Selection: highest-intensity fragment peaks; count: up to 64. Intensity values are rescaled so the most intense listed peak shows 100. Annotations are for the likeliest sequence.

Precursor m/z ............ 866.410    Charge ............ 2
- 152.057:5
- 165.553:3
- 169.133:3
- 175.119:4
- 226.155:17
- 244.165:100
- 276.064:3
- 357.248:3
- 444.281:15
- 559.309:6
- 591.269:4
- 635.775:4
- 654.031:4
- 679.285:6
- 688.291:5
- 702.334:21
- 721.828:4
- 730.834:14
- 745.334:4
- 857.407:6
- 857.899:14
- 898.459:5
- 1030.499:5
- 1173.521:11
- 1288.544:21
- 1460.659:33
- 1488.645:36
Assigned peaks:
  226.16 y(2)-H2O
  244.17 y(2)
  276.06 int(C[Carbamidomethyl]D)
  357.25 y(3)
  444.28 y(4)
  559.31 y(5)
  635.78 b(11)-H2O++
  679.29 b(12)-H2O++
  688.29 b(12)++
  702.33 b(6)
  857.41 parent-H2O++
  857.90 parent-NH3++
  898.46 b(8)
  1030.50 y(9)
  1173.52 b(10)
  1288.54 b(11)
  1460.66 a(13)
  1488.65 b(13)
Putative IDs:
  MDRNGKPVC[Carbamidomethyl]DDSLPK (probable)
Mods: carbamidomethylation on C9; Chemical formula: C70H118N22O25S2; Intensity explained: 87%; Bond coverage: 6 of 14; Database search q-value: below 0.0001; From protein: Lipoprotein, putative (SPOA0005, Q5LLK4); Residues: 66-80; Taxon: Ruegeria pomeroyi; Measured neutral mass: 1730.805 Da

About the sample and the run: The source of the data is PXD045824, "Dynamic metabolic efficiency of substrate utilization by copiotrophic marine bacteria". The study's record names Alteromonas macleodii and Ruegeria pomeroyi DSS-3. The peptides result from digestion with trypsin. Analysis was carried out on Orbitrap Fusion.